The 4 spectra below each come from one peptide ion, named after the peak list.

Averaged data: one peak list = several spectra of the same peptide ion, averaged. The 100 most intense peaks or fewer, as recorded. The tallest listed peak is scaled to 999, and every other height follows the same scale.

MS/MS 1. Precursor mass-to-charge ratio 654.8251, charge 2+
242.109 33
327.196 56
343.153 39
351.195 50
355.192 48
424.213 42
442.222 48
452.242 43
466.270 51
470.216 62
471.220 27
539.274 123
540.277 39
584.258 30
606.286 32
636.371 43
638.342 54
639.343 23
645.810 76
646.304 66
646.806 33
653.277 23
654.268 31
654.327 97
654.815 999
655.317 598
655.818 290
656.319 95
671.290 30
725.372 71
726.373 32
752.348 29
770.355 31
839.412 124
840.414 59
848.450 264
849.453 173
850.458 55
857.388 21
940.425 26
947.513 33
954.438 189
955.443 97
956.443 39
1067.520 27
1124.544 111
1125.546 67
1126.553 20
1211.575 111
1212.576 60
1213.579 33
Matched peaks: 351.195 -> y3; 452.242 -> y4; 539.274 -> y5; 638.342 -> y6; 725.372 -> y7; 839.412 -> y8; 954.438 -> y9; 1067.520 -> y10; 1124.544 -> y11; 1211.575 -> y12; 606.286 -> y12^2; 242.109 -> b3; 355.192 -> b4; 470.216 -> b5; 584.258 -> b6; 671.290 -> b7; 770.355 -> b8; 857.388 -> b9; 752.348 -> b8-H2O; 940.425 -> b10-H2O; 327.196 -> a4; 442.222 -> a5; 645.810 -> precursor-H2O^2; 654.815 -> precursor^2; 343.153 -> int. IDN; 471.220 -> b5 M+1; 540.277 -> y5 M+1; 639.343 -> y6 M+1; 646.304 -> precursor-H2O^2 M+1; 646.806 -> precursor-H2O^2 M+2; 655.317 -> precursor^2 M+1; 655.818 -> precursor^2 M+2; 656.319 -> precursor^2 M+3; 726.373 -> y7 M+1; 840.414 -> y8 M+1; 955.443 -> y9 M+1; 956.443 -> y9 M+2; 1125.546 -> y11 M+1; 1126.553 -> y11 M+2; 1212.576 -> y12 M+1; 1213.579 -> y12 M+2
Putative peptide: PSGIDNSVSTFGK
Confidence: firm
Other possibilities: none
Cleavages seen: 10 of 12

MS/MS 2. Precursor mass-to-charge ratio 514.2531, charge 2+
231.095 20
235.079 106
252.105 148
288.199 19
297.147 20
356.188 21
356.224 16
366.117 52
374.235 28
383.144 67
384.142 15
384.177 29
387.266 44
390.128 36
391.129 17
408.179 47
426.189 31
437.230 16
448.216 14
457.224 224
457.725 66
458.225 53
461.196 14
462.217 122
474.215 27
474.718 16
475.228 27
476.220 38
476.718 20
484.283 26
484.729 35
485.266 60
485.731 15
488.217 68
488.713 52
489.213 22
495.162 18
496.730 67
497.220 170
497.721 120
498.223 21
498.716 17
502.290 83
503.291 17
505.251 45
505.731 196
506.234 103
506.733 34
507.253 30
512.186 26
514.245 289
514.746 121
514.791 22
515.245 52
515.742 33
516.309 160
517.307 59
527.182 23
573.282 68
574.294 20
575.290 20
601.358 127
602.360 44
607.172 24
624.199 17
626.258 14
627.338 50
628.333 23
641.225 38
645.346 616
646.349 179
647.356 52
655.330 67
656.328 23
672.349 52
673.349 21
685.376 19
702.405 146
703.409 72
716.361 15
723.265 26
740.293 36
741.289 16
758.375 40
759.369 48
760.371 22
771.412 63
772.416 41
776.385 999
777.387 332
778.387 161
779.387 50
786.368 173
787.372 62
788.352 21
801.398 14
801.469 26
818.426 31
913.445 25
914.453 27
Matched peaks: 288.199 -> y2; 387.266 -> y3; 516.309 -> y4; 645.346 -> y5; 776.385 -> y6; 913.445 -> y7; 457.224 -> y7^2; 252.105 -> b2; 383.144 -> b3; 512.186 -> b4; 641.225 -> b5; 740.293 -> b6; 627.338 -> y5-H2O; 758.375 -> y6-H2O; 448.216 -> y7-H2O^2; 235.079 -> b2-NH3; 366.117 -> b3-NH3; 495.162 -> b4-NH3; 624.199 -> b5-NH3; 723.265 -> b6-NH3; 505.731 -> precursor-NH3^2; 514.245 -> precursor^2; 390.128 -> int. MEE; 527.182 -> int. HMEE; 384.142 -> b3 M+1; 391.129 -> int. MEE M+1; 457.725 -> y7^2 M+1; 458.225 -> y7^2 M+2; 506.234 -> precursor-NH3^2 M+1; 506.733 -> precursor-NH3^2 M+2; 514.746 -> precursor^2 M+1; 515.245 -> precursor^2 M+2; 515.742 -> precursor^2 M+3; 517.307 -> y4 M+1; 628.333 -> y5-H2O M+1; 646.349 -> y5 M+1; 647.356 -> y5 M+2; 741.289 -> b6 M+1; 777.387 -> y6 M+1; 778.387 -> y6 M+2; 779.387 -> y6 M+3; 914.453 -> y7 M+1
Putative peptide: NHMEEVIR
Confidence: firm
Other possibilities: none
Cleavages seen: 6 of 7

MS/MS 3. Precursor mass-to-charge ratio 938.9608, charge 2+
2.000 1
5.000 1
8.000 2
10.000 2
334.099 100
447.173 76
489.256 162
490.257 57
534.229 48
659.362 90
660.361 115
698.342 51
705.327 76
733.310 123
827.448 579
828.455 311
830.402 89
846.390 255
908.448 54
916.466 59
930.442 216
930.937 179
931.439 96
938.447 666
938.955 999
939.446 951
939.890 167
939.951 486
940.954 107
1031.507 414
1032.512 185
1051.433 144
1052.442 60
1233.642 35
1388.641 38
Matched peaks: 489.256 -> y5; 659.362 -> y7; 827.448 -> y9; 1031.507 -> y11; 334.099 -> b3; 447.173 -> b4; 733.310 -> b7; 846.390 -> b8; 1388.641 -> b14; 930.442 -> precursor-NH3^2; 938.955 -> precursor^2; 490.257 -> y5 M+1; 828.455 -> y9 M+1; 930.937 -> precursor-NH3^2 M+1; 931.439 -> precursor-NH3^2 M+2; 939.446 -> precursor^2 M+1; 939.951 -> precursor^2 M+2; 1032.512 -> y11 M+1
Putative peptide: MSDLAQSLGM[Oxidation]PAGLGDGLK
Confidence: good
Other possibilities: none
Cleavages seen: 7 of 18

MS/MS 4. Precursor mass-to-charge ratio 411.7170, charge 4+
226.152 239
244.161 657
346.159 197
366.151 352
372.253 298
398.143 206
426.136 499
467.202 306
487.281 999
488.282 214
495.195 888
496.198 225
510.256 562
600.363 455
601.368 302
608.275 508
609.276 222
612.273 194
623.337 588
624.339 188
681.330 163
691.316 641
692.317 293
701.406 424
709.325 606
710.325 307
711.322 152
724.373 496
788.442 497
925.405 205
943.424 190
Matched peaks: 244.161 -> y2; 372.253 -> y3; 487.281 -> y4; 600.363 -> y5; 701.406 -> y6; 788.442 -> y7; 366.151 -> b3; 495.195 -> b4; 608.275 -> b5; 709.325 -> b6; 943.424 -> b8; 226.152 -> y2-H2O; 510.256 -> y9-NH3^2; 691.316 -> b6-H2O; 346.159 -> b6-H2O^2; 925.405 -> b8-H2O; 467.202 -> a4; 681.330 -> a6; 398.143 -> int. MHE; 488.282 -> y4 M+1; 496.198 -> b4 M+1; 601.368 -> y5 M+1; 609.276 -> b5 M+1; 692.317 -> b6-H2O M+1; 710.325 -> b6 M+1; 711.322 -> b6 M+2
Putative peptide: PMHEITFSTIDKPK
Confidence: firm
Other possibilities: none
Cleavages seen: 10 of 13

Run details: Organism(s): Zea mays. Fragmentation mode: CID.